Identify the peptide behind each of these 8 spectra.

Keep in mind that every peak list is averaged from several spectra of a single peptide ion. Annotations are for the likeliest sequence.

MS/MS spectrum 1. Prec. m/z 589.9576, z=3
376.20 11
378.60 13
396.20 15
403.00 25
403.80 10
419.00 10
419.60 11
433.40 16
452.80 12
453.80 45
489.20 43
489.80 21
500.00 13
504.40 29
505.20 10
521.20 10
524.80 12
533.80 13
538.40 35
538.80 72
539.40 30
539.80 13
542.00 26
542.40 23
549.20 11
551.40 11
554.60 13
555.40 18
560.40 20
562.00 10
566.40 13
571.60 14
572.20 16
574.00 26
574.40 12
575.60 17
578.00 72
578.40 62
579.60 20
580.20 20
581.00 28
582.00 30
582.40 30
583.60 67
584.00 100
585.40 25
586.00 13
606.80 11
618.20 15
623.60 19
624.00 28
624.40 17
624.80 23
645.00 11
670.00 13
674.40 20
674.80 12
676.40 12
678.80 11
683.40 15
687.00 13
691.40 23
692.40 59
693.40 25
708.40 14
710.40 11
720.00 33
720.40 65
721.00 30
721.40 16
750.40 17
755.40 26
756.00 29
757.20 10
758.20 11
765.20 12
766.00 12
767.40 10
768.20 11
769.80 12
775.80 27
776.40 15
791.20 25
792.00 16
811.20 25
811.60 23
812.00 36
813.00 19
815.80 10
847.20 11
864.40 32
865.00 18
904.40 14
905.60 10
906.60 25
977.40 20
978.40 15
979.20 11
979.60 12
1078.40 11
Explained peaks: y5+ at 504.40, y7+ +TS at 692.40, y8++ +V at 396.20, y9+ +L at 904.40, y9++ at 452.80, b3+ +MDE at 376.20, b5+ +NQ at 618.20, b6+ +F at 765.20, b7+ +V at 864.40, b8+ +L at 977.40, b8++ at 489.20, b9++ +V at 538.80, b12++ +TST at 683.40, b15++ +NAA at 811.60, precursor-H2O+++ at 584.00, y5+ M+1 at 505.20, y7+ M+1 at 693.40, y9+ M+1 at 905.60, b8+ M+1 at 978.40
Leading candidate: MDENQFVLVTSTNAAK
Conf.: 0.99
Other possibilities: none
Bonds covered: 9 of 15

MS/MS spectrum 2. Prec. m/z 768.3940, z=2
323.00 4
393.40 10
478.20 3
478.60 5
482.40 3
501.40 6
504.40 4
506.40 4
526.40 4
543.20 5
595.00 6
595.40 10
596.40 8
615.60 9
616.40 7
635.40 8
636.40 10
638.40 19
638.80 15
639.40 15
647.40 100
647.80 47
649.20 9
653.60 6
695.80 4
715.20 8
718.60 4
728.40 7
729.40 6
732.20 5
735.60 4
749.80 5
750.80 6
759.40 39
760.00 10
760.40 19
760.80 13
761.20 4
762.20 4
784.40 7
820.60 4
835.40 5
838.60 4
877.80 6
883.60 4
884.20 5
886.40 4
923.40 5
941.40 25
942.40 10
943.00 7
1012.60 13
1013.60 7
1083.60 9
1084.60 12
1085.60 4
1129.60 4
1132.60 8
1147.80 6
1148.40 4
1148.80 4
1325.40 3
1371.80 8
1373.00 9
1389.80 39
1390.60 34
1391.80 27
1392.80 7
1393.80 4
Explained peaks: y4+ at 478.20, y6+ +TG at 636.40, y9+ +GTM[Oxidation] at 941.40, y10+ +A at 1012.60, y11+ +A at 1083.60, y13++ +PL at 647.40, b6+ at 595.40, b14+ at 1389.80, y9-H2O+ at 923.40, y13-H2O++ at 638.40, b5-H2O+ at 506.40, b8-H2O+ at 735.60, b14-H2O+ at 1371.80, precursor-H2O++ at 759.40, y9+ M+1 at 942.40, y10+ M+1 at 1013.60
Leading candidate: IEPLAAGTM[Oxidation]TGM[Oxidation]AIK
Conf.: 0.99
Other possibilities: none
Bonds covered: 7 of 14

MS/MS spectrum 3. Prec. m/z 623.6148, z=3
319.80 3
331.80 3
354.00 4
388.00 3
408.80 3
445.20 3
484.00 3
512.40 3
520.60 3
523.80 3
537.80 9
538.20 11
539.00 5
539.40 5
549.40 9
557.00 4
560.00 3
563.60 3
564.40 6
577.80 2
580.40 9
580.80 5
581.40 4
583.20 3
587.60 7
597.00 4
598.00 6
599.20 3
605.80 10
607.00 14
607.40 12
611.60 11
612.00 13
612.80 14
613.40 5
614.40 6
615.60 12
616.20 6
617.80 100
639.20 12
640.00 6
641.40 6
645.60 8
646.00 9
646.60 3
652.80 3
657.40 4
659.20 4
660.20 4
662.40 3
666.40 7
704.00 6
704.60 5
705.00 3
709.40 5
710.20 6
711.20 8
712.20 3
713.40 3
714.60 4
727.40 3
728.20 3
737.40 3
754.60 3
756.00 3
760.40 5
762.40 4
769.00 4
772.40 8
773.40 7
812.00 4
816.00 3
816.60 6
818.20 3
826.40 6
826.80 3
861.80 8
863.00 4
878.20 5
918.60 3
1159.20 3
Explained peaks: y4+ at 538.20, y5+ +T at 639.20, y6+ +A at 710.20, y11++ at 549.40, y12++ +I at 605.80, y13++ +I at 662.40, b4+ at 445.20, b6+ +TI at 659.20, b7+ +I at 772.40, b12++ at 580.40, b13++ +A at 615.60, b17++ at 861.80, b13-H2O++ at 607.00, precursor-H2O+++ at 617.80
Leading candidate: NGC[Carbamidomethyl]ITIIGGGDTATC[Carbamidomethyl]C[Carbamidomethyl]AK
Conf.: 0.99
Other possibilities: none
Bonds covered: 8 of 17

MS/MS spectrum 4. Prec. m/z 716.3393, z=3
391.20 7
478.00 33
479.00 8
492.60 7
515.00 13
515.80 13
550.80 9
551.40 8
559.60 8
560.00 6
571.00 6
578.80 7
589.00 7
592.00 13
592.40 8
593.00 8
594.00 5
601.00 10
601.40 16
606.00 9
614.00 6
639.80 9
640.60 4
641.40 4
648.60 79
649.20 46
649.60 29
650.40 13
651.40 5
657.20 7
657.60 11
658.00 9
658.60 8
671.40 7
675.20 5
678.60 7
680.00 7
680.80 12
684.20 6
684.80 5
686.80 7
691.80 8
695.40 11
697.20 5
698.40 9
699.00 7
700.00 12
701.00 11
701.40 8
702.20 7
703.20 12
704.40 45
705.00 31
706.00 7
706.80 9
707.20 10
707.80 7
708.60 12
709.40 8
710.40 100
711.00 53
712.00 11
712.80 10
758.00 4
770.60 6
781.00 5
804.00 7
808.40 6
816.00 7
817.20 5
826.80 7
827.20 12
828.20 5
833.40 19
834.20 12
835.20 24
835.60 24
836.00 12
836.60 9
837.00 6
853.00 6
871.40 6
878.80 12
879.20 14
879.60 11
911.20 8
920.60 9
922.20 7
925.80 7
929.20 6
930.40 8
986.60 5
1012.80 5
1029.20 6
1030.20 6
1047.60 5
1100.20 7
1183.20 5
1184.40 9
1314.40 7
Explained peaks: y3+ +TDR at 391.20, y4+ +S at 478.00, y7+ +LNQ at 833.40, y9+ +TL at 1047.60, y10++ +A at 560.00, y14++ at 781.00, b6+ at 701.40, b8+ +DN at 930.40, b11++ +VAT at 601.40, b15++ at 835.60, b16++ +S at 879.20, b11-H2O++ at 592.40, b12-H2O++ at 648.60, b17-H2O++ at 920.60, b10++ or y10-H2O++ at 550.80, precursor-H2O+++ at 710.40, y4+ M+1 at 479.00
Leading candidate: NM[Oxidation]DPLNDNVATLLNQSTDR
Conf.: 0.99
Other possibilities: none
Bonds covered: 9 of 18

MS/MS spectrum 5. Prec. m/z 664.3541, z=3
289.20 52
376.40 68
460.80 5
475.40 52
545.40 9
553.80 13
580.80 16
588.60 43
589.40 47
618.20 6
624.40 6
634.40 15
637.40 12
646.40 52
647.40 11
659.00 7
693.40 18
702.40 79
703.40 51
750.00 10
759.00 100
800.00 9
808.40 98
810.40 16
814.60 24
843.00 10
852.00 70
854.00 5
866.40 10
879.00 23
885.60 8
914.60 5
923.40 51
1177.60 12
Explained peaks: y3+ +AAK at 289.20, y4+ +S at 376.40, y5+ +V at 475.40, y6+ +I at 588.60, y8+ +LL at 814.60, y9+ +A at 885.60, b6+ at 634.40, b9++ +SQA at 460.80, b11++ +DA at 553.80, b12+ +A at 1177.60, b12++ at 589.40, b14++ +LL at 702.40, b16++ +IV at 808.40, b17++ +S at 852.00, b19++ +AA at 923.40, b17-H2O++ at 843.00, a7+ or b14-H2O++ at 693.40
Leading candidate: NM[Oxidation]ITGTSQADAALLIVSAAK
Conf.: 0.90
Other possibilities: none
Bonds covered: 9 of 19

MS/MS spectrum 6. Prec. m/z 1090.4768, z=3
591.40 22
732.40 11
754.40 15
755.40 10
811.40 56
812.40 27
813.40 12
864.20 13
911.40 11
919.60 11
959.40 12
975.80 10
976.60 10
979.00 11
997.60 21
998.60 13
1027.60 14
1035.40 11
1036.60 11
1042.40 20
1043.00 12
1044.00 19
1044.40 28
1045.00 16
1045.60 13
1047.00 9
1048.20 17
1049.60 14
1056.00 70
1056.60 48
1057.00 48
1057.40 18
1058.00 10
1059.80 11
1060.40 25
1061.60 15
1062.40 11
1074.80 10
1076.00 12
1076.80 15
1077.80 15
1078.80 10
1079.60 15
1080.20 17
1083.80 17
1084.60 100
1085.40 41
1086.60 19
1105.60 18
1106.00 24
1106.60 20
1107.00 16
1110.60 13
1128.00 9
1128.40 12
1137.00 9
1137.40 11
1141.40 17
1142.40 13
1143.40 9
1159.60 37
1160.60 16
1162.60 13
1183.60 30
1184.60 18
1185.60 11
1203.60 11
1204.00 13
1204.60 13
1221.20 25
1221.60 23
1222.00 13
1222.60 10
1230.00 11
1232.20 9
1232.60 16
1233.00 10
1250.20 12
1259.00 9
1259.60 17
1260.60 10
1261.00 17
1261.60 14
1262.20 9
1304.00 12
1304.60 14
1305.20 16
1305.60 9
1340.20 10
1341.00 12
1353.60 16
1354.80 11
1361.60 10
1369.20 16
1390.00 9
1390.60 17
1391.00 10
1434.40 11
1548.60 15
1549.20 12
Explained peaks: y5+ at 591.40, y6+ +Y at 754.40, y7+ +G at 811.40, y8+ +W at 997.60, y9+ +S at 1084.60, y10+ +V at 1183.60, y18++ at 1056.00, y19++ +V at 1105.60, y21++ +PV at 1203.60, y22++ +G at 1232.20, y23++ +G at 1261.00, b12+ at 1159.60, b22++ at 1137.40, b25++ +WGY at 1340.20, y7+ M+1 at 812.40, y8+ M+1 at 998.60, y9+ M+1 at 1085.40, b12+ M+1 at 1160.60, y10+ M+1 at 1184.60
Leading candidate: DSC[Carbamidomethyl]QGDSGGPVVC[Carbamidomethyl]NNQLQGIVSWGYGC[Carbamidomethyl]AQR
Conf.: 0.99
Other possibilities: none
Bonds covered: 11 of 29

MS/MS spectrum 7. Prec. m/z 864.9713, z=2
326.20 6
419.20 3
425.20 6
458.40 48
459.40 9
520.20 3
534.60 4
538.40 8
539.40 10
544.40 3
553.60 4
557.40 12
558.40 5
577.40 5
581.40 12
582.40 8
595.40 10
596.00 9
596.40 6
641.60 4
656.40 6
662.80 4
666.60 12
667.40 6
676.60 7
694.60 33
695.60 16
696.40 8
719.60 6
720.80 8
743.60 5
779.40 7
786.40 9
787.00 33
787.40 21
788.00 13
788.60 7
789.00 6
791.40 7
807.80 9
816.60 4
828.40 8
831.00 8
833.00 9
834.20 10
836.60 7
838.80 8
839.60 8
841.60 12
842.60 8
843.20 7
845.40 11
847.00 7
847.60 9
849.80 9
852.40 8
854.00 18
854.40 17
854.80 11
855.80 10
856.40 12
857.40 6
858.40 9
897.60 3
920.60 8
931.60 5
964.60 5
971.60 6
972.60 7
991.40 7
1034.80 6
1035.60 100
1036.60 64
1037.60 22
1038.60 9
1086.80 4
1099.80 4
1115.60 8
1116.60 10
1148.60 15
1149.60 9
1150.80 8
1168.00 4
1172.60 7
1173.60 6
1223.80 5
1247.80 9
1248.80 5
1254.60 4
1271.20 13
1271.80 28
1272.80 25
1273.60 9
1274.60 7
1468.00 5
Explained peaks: y4+ at 458.40, y5+ +V at 557.40, y9+ at 1035.60, y10+ +I at 1148.60, y11+ +V at 1247.80, y14++ +PVE at 787.00, y15++ +V at 836.60, b6+ at 581.40, b7+ +I at 694.60, b11+ at 1172.60, b12+ +V at 1271.80, b14+ +PV at 1468.00, y5-H2O+ at 539.40, b7-H2O+ at 676.60, a7+ at 666.60, y4+ M+1 at 459.40, y5+ M+1 at 558.40, b7+ M+1 at 695.60, y9+ M+1 at 1036.60, y10+ M+1 at 1149.60, b11+ M+1 at 1173.60, y11+ M+1 at 1248.80, b12+ M+1 at 1272.80
Leading candidate: GVPVEVIPM[Oxidation]AYVPVSR
Conf.: 0.99
Other possibilities: none
Bonds covered: 8 of 15

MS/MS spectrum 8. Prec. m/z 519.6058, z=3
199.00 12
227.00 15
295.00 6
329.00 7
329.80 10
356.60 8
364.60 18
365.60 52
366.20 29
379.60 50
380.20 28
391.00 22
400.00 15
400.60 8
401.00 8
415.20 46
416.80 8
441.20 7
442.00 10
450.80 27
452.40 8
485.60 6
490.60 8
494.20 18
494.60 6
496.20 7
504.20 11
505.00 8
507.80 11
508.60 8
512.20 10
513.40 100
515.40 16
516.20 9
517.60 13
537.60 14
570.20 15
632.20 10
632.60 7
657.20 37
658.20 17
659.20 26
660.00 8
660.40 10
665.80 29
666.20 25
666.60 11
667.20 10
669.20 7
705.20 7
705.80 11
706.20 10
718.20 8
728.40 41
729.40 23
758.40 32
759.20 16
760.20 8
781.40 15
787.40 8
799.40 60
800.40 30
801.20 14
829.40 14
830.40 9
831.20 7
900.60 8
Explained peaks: y3+ +FFK at 441.20, y4+ +E at 570.20, y5+ +S at 657.20, y6+ +A at 728.40, y7+ +A at 799.40, y7++ at 400.00, y12++ at 665.80, b2+ +II at 227.00, b6+ at 659.20, b7+ +V at 758.40, b7++ at 379.60, b8+ +A at 829.40, b8++ at 415.20, b9+ +A at 900.60, b9++ at 450.80, b10++ +S at 494.20, b12++ +EF at 632.20, b13++ +F at 705.80, precursor-H2O+++ at 513.40, y5+ M+1 at 658.20, y6+ M+1 at 729.40, y7+ M+1 at 800.40, b8+ M+1 at 830.40
Leading candidate: IIIGM[Oxidation]DVAASEFFK
Conf.: 0.99
Other possibilities: none
Bonds covered: 9 of 13

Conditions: The sample was sourced from Danio rerio. Note that fragmentation was by CID. Low-resolution MS/MS; allow 0.5 m/z on fragment masses.